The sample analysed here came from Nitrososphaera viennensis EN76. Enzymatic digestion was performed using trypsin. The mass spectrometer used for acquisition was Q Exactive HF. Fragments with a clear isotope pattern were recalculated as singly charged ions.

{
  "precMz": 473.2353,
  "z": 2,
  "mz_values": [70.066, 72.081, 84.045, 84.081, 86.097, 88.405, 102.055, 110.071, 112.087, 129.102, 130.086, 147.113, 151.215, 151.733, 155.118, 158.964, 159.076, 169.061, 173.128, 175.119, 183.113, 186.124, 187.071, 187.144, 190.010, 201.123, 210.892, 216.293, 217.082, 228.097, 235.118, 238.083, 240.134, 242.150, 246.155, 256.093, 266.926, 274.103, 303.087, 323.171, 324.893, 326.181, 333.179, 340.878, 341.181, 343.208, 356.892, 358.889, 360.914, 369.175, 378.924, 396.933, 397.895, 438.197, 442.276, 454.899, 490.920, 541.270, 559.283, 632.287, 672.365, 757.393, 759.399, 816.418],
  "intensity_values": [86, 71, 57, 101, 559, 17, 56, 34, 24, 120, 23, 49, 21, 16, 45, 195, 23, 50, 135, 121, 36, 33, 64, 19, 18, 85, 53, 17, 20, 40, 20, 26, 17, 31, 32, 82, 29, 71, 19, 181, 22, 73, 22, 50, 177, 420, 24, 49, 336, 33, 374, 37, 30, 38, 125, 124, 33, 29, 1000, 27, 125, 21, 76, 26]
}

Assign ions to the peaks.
{"imm P": 70.066, "imm E-H2O": 84.045, "imm L/I": 86.097, "a1": 102.055, "imm R-NH3": 112.087, "a2": 159.076, "b2-H2O": 169.061, "int SI-CO": 173.128, "y1": 175.119, "int SI-H2O": 183.113, "b2": 187.071, "int SI": 201.123, "int SE": 217.082, "y2": 246.155, "b3-H2O": 256.093, "b3": 274.103, "y3-NH3": 326.181, "y3": 343.208, "b4-H2O": 369.175, "y5-H2O": 541.270, "y5": 559.283, "y6": 672.365, "y7": 759.399, "y8": 816.418}

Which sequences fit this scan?
EGSISEPAR
Est. probability: 0.99

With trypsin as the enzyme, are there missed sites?
None present.

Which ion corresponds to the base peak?
m/z 559.283 is due to y5, that is, the last 5 residues (SEPAR), charge 1+.

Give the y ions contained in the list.
y1, y2, y3, y5, y6, y7 and y8.

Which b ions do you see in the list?
b2 and b3.